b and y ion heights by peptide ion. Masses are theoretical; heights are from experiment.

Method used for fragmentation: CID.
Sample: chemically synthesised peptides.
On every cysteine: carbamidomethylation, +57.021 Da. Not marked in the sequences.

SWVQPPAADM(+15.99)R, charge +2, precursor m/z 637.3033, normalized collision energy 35
274.1186	25	b2
322.1544	3	y2
338.6578	2	y6++
373.1870	21	b3
387.1842	11	y7++
437.1813	2	y3
451.2134	7	y8++
501.2456	32	b4
508.2184	3	y4
579.2555	2	y5
593.7873	2	y10++
598.2984	3	b5
676.3083	4	y6
766.3882	3	b7
773.3610	100	y7
837.4254	2	b8
901.4196	16	y8
952.4523	2	b9
1000.4880	6	y9

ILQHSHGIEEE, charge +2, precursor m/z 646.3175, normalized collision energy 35
227.1754	3	b2
277.1030	3	y2
355.2340	4	b3
387.2063	4	b7++
406.1456	4	y3
443.7483	9	b8++
492.2929	5	b4
508.2696	25	b9++
519.2297	2	y4
533.2334	5	y9++
572.7909	100	b10++
576.2512	4	y5
579.3250	4	b5
589.7755	9	y10++
713.3101	4	y6
716.3839	11	b6
773.4053	8	b7
800.3421	11	y7
886.4894	37	b8
937.4010	14	y8
1015.5320	24	b9
1065.4596	6	y9
1144.5746	3	b10

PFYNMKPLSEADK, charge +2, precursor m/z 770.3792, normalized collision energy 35
245.1284	11	b2
262.1397	52	y2
333.1768	7	y3
380.1978	4	y7++
408.1918	7	b3
439.7151	2	b7++
444.2453	1	y8++
462.2195	6	y4
509.7655	1	y9++
522.2347	12	b4
539.7731	4	b9++
549.2515	9	y5
566.7870	4	y10++
604.2944	4	b10++
639.8130	9	b11++
648.3187	51	y11++
653.2752	29	b5
662.3356	9	y6
697.3265	30	b12++
721.8528	35	y12++
759.3883	100	y7
781.3702	13	b6
878.4229	62	b7
887.4833	43	y8
991.5070	9	b8
1018.5237	21	y9
1078.5391	4	b9
1132.5667	22	y10
1207.5817	12	b10
1278.6188	41	b11
1295.6300	17	y11
1393.6456	13	b12

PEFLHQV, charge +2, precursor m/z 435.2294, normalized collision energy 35
227.1026	32	b2
246.1448	12	y2
312.6606	3	b5++
322.1818	3	y5++
374.1711	9	b3
376.6899	100	b6++
383.2037	13	y3
487.2551	4	b4
496.2878	8	y4
624.3140	37	b5
643.3562	65	y5
752.3726	4	b6
772.3988	13	y6

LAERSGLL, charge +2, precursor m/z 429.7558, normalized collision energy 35
132.1019	15	y1
185.1284	32	b2
245.1860	6	y2
302.2074	2	y3
314.1711	5	b3
337.6952	2	y6++
364.2085	25	b7++
373.2138	6	y7++
389.2395	5	y4
470.2722	14	b4
545.3406	14	y5
557.3042	5	b5
614.3256	15	b6
674.3832	100	y6
727.4097	93	b7
745.4203	27	y7

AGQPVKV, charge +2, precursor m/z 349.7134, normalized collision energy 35
118.0863	6	y1
129.0659	11	b2
246.1812	15	y2
257.1244	30	b3
285.6841	13	y5++
291.1739	3	b6++
314.1949	1	y6++
442.3024	100	y4
453.2456	14	b5
570.3610	3	y5
581.3406	13	b6
627.3824	2	y6

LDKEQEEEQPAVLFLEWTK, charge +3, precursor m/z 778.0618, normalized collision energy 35
243.6316	4	b4++
248.1605	3	y2
338.6869	2	y5++
357.2133	5	b3
372.1821	2	b6++
412.2211	3	y6++
434.2398	24	y3
486.2558	5	b4
501.2247	7	b8++
518.2973	5	y8++
563.2824	46	y4
565.2540	38	b9++
602.3422	100	y10++
613.7804	7	b10++
614.3144	19	b5
649.2990	41	b11++
666.3715	14	y11++
676.3665	42	y5
698.8332	80	b12++
730.8928	6	y12++
743.3570	18	b6
755.3752	84	b13++
795.4141	4	y13++
823.4349	84	y6
828.9094	34	b14++
859.9354	8	y14++
872.3996	16	b7
885.4514	36	b15++
923.9647	4	y15++
936.5189	78	y7
949.9727	18	b16++
988.4860	2	y16++
1001.4422	16	b8
1035.5874	52	y8
1043.0125	9	b17++
1052.5334	9	y17++
1093.5363	24	b18++
1106.6245	5	y9
1110.0470	6	y18++
1129.5007	54	b9
1203.6772	55	y10
1226.5536	3	b10
1297.5907	5	b11
1331.7358	2	y11
1396.6591	2	b12
1509.7432	2	b13

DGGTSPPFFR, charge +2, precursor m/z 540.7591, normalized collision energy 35
173.0557	2	b2
175.1190	2	y1
230.0771	6	b3
322.1874	4	y2
331.1248	31	b4
332.1843	8	y5++
418.1569	29	b5
426.2242	3	y7++
454.7349	3	y8++
483.2456	2	y9++
515.2096	1	b6
566.3085	4	y4
663.3613	100	y5
750.3933	66	y6
759.3308	3	b8
851.4410	6	y7
906.3992	3	b9
908.4625	1	y8

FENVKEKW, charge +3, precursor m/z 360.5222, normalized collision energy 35
205.0972	5	y1
277.1183	7	b2
295.6685	2	y4++
333.1921	2	y2
345.2027	3	y5++
391.1612	3	b3
402.2242	38	y6++
438.2347	7	b7++
462.2347	7	y3
466.7455	100	y7++
490.2296	3	b4
590.3297	3	y4